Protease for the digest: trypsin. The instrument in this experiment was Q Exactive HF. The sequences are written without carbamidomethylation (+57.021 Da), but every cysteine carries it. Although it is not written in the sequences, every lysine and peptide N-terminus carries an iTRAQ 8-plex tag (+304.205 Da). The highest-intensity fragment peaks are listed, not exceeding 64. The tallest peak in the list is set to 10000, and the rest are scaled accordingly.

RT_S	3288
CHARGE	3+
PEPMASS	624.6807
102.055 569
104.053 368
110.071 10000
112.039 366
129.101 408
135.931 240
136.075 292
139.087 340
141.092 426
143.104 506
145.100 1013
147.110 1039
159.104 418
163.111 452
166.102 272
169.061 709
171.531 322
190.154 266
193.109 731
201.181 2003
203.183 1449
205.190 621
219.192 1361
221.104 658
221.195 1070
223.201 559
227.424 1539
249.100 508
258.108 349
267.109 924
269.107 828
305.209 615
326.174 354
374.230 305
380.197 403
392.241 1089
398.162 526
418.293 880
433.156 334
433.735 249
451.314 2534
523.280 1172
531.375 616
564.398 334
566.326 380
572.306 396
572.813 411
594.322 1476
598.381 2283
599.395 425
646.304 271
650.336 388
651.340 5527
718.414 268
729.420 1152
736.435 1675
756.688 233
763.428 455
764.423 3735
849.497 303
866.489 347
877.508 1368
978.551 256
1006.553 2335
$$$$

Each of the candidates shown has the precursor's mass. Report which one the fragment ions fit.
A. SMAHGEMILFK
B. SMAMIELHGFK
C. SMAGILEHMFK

The peptide is SMAGILEHMFK (C). For the b and y ions, the match counts are 5 for A, 5 for B and 12 for C.

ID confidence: almost certain
Assignments: 102.055 imm. E, 104.053 imm. M, 110.071 imm. H, 267.109 internal EH, 269.107 internal HM, 305.209 intact tag, 392.241 b1, 451.314 y1, 523.280 b2, 566.326 a3, 572.306 b8++, 572.813 b8++ isotope, 594.322 b3, 598.381 y2, 651.340 b4, 729.420 y3, 764.423 b5, 866.489 y4, 877.508 b6, 978.551 a7, 1006.553 b7